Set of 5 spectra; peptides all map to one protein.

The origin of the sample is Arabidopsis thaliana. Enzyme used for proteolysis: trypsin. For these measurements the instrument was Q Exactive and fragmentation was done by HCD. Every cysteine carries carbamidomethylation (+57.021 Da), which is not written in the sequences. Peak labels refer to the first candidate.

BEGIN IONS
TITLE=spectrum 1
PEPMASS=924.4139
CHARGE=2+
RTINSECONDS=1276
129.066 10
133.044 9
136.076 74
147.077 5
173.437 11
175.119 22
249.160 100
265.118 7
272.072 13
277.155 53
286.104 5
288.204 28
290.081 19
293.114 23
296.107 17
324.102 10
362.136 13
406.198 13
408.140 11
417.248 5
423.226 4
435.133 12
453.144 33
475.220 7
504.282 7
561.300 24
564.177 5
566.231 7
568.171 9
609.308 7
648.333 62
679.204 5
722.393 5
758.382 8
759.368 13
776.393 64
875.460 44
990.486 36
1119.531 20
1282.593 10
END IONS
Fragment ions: y1+ +R = 175.119; y2+ +I = 288.204; y3+ +E = 417.248; y4+ +S = 504.282; y5+ +G = 561.300; y6+ +S = 648.333; y7+ +Q = 776.393; y8+ +V = 875.460; y9+ +D = 990.486; y10+ +E = 1119.531; y11+ +Y = 1282.593; b2+ +LY = 277.155; b3+ +E = 406.198; b4+ +C = 566.231; y7-H2O+ = 758.382; y7-NH3+ = 759.368; a2+ = 249.160; YE-CO internal = 265.118; EC-H2O internal = 272.072; EC internal = 290.081; YE internal = 293.114; CY-CO internal = 296.107; CY internal = 324.102; YED internal = 408.140; YEC-H2O internal = 435.133; YEC internal = 453.144; CYED internal = 568.171; imm C(cam) = 133.044; imm Y = 136.076
Top hit: LYECYEDVQSGSEIR, near certain, 99%

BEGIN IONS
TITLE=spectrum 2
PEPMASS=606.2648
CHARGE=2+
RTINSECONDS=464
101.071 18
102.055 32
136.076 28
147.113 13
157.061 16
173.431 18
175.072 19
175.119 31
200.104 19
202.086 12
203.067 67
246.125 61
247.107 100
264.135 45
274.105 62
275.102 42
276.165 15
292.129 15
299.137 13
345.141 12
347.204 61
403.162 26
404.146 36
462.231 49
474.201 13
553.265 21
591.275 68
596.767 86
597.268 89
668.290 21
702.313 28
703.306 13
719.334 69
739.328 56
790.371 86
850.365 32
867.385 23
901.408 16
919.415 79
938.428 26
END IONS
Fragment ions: y1+ +K = 147.113; y4+ +NYE = 553.265; y5+ +D = 668.290; y6+ +A = 739.328; y7+ +Q = 867.385; y8+ +A = 938.428; b2+ +SD = 203.067; b3+ +A = 274.105; b4+ +A = 345.141; y7-NH3+ = 850.365; a2+ = 175.072; imm Q = 101.071; imm E = 102.055; imm Y = 136.076
Top hit: SDAAQADNYEK, near certain, 99%

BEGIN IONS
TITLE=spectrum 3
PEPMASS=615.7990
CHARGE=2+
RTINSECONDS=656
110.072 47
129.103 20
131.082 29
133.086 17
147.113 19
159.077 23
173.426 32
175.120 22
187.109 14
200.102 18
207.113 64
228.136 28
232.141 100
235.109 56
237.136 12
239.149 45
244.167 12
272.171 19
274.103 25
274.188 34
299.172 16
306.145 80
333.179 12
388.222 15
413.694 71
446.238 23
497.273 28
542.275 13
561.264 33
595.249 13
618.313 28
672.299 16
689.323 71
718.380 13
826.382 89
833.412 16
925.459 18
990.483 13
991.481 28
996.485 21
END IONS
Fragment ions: y1+ +R = 175.120; y2+ +G = 232.141; y4+ +VD = 446.238; y5+ +D = 561.264; y6+ +Q = 689.323; y7+ +H = 826.382; y7++ = 413.694; y8+ +V = 925.459; y9+ +A = 996.485; b2+ +SF = 235.109; b3+ +A = 306.145; b5+ +VH = 542.275; y6-NH3+ = 672.299; a2+ = 207.113; VH internal = 237.136; imm H = 110.072
Top hit: SFAVHQDVDGR, near certain, 99%

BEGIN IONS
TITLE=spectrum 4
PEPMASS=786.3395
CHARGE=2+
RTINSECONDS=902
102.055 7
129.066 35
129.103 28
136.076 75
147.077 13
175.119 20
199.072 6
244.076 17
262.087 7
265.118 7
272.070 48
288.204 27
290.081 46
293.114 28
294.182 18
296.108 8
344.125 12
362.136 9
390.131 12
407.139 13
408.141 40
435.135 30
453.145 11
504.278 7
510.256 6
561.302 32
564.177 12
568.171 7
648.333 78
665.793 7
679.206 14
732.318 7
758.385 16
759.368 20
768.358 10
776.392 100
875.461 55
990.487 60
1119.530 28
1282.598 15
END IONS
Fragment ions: y1+ +R = 175.119; y2+ +I = 288.204; y4+ +SE = 504.278; y5+ +G = 561.302; y6+ +S = 648.333; y7+ +Q = 776.392; y8+ +V = 875.461; y9+ +D = 990.487; y10+ +E = 1119.530; y11+ +Y = 1282.598; b2+ +EC = 290.081; b3+ +Y = 453.145; y7-H2O+ = 758.385; y7-NH3+ = 759.368; b2-H2O+ = 272.070; b3-H2O+ = 435.135; b4-H2O+ = 564.177; b5-H2O+ = 679.206; a1+ = 102.055; a2+ = 262.087; YE-CO internal = 265.118; YE internal = 293.114; YED-H2O internal = 390.131; YED internal = 408.141; CYED internal = 568.171; imm Y = 136.076
Top hit: ECYEDVQSGSEIR, near certain, 99%

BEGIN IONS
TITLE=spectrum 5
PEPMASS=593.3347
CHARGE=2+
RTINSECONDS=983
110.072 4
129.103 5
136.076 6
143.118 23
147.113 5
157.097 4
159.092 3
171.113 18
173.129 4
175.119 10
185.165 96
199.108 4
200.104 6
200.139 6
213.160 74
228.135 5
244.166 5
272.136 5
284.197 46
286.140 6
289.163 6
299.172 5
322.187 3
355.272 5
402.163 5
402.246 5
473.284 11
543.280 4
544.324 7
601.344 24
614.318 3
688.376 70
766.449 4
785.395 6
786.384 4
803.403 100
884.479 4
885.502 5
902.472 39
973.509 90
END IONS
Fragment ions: y1+ +R = 175.119; y2+ +N = 289.163; y3+ +I = 402.246; y4+ +A = 473.284; y5+ +A = 544.324; y6+ +G = 601.344; y7+ +S = 688.376; y8+ +D = 803.403; y9+ +V = 902.472; y10+ +A = 973.509; b2+ +LV = 213.160; b3+ +A = 284.197; y2-NH3+ = 272.136; y8-H2O+ = 785.395; y8-NH3+ = 786.384; a2+ = 185.165; VA-CO internal = 143.118; VA internal = 171.113; GAA internal = 200.104; IN-CO internal = 200.139; IN internal = 228.135; AVD internal = 286.140; AIN internal = 299.172
Top hit: LVAVDSGAAINR, near certain, 99%

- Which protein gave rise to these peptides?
  Ketol-acid reductoisomerase, chloroplastic (At3g58610, Q05758).

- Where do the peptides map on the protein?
  SDAAQADNYEK (195-205), SFAVHQDVDGR (270-280), LYECYEDVQSGSEIR (393-407), ECYEDVQSGSEIR (395-407), LVAVDSGAAINR (535-546).

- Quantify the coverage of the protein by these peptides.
  Coverage 8% (49/591 residues).